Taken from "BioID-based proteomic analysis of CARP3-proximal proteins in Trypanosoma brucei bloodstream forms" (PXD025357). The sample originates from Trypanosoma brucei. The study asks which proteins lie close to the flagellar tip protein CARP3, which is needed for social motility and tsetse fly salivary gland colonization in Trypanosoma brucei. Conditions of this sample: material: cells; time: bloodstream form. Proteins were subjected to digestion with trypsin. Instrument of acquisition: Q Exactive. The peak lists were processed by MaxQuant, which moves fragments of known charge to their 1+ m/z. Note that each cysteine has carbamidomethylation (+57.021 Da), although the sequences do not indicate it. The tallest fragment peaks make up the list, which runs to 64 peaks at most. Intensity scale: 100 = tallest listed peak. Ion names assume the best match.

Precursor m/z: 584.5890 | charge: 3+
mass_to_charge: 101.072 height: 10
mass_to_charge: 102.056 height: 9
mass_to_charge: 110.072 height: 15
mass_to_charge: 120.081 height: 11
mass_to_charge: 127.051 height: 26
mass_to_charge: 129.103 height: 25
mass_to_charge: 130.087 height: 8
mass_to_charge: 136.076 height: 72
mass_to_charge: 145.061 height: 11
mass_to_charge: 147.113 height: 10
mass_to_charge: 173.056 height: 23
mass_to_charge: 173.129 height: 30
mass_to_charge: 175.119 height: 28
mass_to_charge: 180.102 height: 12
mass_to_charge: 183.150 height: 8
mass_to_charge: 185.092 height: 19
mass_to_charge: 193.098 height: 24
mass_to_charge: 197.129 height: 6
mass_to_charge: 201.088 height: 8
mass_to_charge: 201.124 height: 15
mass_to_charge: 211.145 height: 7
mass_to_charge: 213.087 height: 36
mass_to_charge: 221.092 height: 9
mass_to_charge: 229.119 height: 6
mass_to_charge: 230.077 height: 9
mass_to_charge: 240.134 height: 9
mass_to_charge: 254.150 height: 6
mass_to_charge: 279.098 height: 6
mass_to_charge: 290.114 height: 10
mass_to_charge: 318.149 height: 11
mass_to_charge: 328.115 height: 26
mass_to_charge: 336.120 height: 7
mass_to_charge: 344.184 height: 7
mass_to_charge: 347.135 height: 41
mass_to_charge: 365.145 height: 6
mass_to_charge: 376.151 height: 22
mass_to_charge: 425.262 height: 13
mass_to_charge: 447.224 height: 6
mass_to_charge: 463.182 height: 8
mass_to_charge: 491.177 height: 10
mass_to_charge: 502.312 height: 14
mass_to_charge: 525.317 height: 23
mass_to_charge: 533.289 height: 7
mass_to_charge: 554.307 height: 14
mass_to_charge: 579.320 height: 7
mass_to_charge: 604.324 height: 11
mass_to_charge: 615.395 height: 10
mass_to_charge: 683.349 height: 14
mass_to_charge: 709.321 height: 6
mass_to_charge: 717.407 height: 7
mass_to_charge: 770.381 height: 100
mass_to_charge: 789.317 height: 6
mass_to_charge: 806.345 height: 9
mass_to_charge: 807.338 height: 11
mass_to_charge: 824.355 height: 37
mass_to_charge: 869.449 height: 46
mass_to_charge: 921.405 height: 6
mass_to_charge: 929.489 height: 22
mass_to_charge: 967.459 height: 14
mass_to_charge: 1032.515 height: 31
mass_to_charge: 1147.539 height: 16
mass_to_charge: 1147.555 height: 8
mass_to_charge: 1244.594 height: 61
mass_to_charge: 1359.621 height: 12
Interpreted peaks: 102.056 (immonium E); 110.072 (immonium H); 136.076 (immonium Y); 145.061 (a2); 173.056 (b2); 175.119 (y1); 185.092 (DP-CO internal); 193.098 (GY-CO internal); 213.087 (DP internal); 221.092 (GY internal); 230.077 (b3); 279.098 (YD internal); 328.115 (DPD internal); 336.120 (DGY internal); 376.151 (YDP internal); 425.262 (y3); 491.177 (YDPD internal); 554.307 (y4); 683.349 (y5); 770.381 (y6); 789.317 (b14++); 869.449 (y7); 1032.515 (y8); 1147.539 (y9); 1244.594 (y10); 1359.621 (y11)
Peptide call: GDGYDPDYVSEEHLR (99%)
Modifications: none
Chemical formula: C75H106N20O29
Mass error: +1.0 ppm
Organism: Trypanosoma brucei
Precursor neutral mass: 1750.745 Da
Residues whose order the peaks leave open: G1-D2, H13-L14